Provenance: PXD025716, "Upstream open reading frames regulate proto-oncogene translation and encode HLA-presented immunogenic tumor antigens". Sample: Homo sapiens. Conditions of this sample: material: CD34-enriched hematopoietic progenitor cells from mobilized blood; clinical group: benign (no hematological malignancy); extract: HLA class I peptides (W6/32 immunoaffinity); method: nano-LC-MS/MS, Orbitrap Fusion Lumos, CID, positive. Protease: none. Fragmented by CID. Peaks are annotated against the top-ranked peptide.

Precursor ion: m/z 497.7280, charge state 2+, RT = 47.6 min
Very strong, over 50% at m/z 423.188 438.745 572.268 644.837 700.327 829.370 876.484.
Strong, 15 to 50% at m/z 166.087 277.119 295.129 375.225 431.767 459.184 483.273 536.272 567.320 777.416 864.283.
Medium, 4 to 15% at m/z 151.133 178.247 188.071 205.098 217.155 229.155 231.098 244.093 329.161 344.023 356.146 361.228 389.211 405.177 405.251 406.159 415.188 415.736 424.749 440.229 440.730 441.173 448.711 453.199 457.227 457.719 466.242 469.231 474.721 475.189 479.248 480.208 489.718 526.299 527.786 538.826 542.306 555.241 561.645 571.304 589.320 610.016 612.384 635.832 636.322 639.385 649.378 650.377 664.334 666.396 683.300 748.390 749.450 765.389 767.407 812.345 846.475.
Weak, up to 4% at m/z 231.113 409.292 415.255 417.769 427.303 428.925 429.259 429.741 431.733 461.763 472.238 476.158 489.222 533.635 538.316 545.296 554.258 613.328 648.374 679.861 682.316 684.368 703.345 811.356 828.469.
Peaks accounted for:
* 166.087 = y1 +F
* 295.129 = y2 +E
* 423.188 = y3 +Q
* 536.272 = y4 +I
* 664.334 = y5 +Q
* 244.093 = b2 +DQ
* 459.184 = b4 +SQ
* 572.268 = b5 +I
* 700.327 = b6 +Q
* 829.370 = b7 +E
* 277.119 = y2-H2O
* 405.177 = y3-H2O
* 406.159 = y3-NH3
* 441.173 = b4-H2O
* 554.258 = b5-H2O
* 555.241 = b5-NH3
* 682.316 = b6-H2O
* 683.300 = b6-NH3
* 811.356 = b7-H2O
* 812.345 = b7-NH3
Sequences that fit:
* DQSQIQEF (0.99)
Modifications: none
Chemical formula: C42H63N11O17
Precursor mass error: +1.1 ppm
Share of listed intensity explained: 38%
Observed mass: 993.441 Da